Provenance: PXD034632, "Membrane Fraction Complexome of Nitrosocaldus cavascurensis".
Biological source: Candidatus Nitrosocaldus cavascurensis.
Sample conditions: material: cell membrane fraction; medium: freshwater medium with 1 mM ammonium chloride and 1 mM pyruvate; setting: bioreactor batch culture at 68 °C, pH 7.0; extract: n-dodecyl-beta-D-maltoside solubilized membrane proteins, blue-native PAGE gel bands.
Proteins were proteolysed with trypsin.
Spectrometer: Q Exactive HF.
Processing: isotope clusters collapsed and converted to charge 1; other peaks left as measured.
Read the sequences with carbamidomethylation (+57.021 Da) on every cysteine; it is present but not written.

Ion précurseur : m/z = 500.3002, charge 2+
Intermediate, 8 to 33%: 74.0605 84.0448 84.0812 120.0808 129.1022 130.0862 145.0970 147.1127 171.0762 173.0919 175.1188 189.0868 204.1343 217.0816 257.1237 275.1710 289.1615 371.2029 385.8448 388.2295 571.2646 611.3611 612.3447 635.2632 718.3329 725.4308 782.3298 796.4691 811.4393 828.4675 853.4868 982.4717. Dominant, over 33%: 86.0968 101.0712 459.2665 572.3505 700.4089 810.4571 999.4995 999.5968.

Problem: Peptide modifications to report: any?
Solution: Yes. What should be reported: deamidation on N3.

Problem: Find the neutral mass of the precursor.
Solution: Neutral mass: 998.586 Da; formula: (m/z − 1.00728) × 2.

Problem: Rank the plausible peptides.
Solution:
#1 RVN(deam)QIIAGK	fairly high

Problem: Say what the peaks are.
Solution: y1 (147.1127) | y2 (204.1343) | y3 (275.1710) | b3 (371.2029) | b5 (612.3447) | b6 (725.4308) | b7 (796.4691) | b8 (853.4868) | y1-H2O (129.1022) | y1-NH3 (130.0862) | parent (999.5968) | imm Q-NH3 (84.0448) | imm K-NH3 (84.0812) | imm L/I (86.0968) | imm Q (101.0712)